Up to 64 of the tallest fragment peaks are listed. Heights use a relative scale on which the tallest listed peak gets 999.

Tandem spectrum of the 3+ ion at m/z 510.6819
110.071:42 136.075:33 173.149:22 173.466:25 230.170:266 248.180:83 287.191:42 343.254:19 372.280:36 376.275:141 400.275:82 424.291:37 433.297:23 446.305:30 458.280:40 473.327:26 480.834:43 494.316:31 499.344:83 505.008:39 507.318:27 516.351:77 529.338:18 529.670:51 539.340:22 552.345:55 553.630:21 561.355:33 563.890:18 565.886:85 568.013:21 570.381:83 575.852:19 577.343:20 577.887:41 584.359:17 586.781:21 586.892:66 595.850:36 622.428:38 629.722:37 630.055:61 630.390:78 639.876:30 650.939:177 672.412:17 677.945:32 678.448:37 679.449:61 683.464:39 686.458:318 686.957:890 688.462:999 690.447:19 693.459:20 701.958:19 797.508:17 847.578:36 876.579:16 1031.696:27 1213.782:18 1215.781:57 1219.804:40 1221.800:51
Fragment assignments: 376.275: y1+, 847.578: y3+, 424.291: y3++, 480.834: y4++, 1031.696: y5+, 516.351: y5++, 565.886: y6++, 622.428: y7++, 287.191: b1+, 400.275: b2+, 499.344: b3+, 570.381: b4+, 683.464: b5+, 797.508: b6+, 577.887: b7++, 372.280: a2+, 505.008: precursor-NH3+++, 230.170: cleaved tag
Proposed peptide: (+229.16)-GLVAINK(+229.16)K(+229.16) 0.99
Molecular formula: C62[13C]12H131N14[15N]3O16
Precursor mass error: -2.3 ppm
Matched intensity: 24%
Cleavages seen: 7 of 7
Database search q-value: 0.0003
Source protein: Putative calcium ion binding protein (CTHT_0015240, G0S1Y0)
Organism: Chaetomium thermophilum
Observed mass: 1529.024 Da
Residues whose order the peaks leave open: none

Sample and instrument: The biological material was derived from Thermochaetoides thermophila. Sample conditions: strain: CGMCC 3.17990; material: mycelium; medium: CCM medium; time: 3 days growth; temperature: 30, 50 and 55 °C mixed in one TMT set; fraction: 18. The peptides result from digestion with trypsin. Precursors were fragmented using HCD; instrument: Q Exactive Plus.